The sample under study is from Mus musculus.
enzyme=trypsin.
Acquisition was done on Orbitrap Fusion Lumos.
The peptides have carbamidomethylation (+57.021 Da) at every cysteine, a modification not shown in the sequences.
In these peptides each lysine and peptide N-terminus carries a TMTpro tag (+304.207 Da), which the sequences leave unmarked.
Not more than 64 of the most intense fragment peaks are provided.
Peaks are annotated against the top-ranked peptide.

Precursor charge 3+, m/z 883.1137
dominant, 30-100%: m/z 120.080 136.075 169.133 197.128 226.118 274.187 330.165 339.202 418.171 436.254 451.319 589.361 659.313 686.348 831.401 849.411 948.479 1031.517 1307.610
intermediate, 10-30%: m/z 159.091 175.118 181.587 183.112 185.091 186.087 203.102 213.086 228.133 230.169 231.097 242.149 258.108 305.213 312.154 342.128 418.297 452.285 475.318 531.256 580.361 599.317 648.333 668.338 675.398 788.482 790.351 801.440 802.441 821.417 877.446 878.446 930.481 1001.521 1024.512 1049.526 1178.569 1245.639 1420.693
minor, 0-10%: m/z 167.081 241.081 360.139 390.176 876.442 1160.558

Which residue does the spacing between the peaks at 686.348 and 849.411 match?
The gap amounts to 163.063; the matching residue is tyrosine (Y) at residue mass 163.063.

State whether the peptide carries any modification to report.
No, none.

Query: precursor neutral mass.
The m/z less the proton mass (1.00728), all multiplied by 3, is 2646.319 Da.

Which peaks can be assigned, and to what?
y3+ +PVD 330.165
b1+ +M 436.254
b2+ +Y 599.317
b3+ +S 686.348
b4+ +Y 849.411
b5+ +V 948.479
b6+ +T 1049.526
b7+ +E 1178.569
b8+ +E 1307.610
b9+ +L 1420.693
y3-H2O+ 312.154
b3-H2O+ 668.338
b4-H2O+ 831.401
b6-H2O+ 1031.517
b7-H2O+ 1160.558
a4+ 821.417
int. PV-CO 169.133
int. NA 186.087
int. PV 197.128
int. TE-CO 203.102
int. TE-H2O 213.086
int. PQ 226.118
int. IN 228.133
int. TE 231.097
int. QL 242.149
int. LPQ 339.202
int. TEE-H2O 342.128
int. TEE 360.139
int. LPQL 452.285
F immonium 120.080
Y immonium 136.075
cleaved tag 305.213

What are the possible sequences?
MYSYVTEELPQLINANFPVD
Confidence in the match: confident
Other contenders: none

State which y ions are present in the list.
y3.

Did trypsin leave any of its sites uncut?
None present.

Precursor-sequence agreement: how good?
Against the calculated m/z of 883.1143, the error is -0.7 ppm.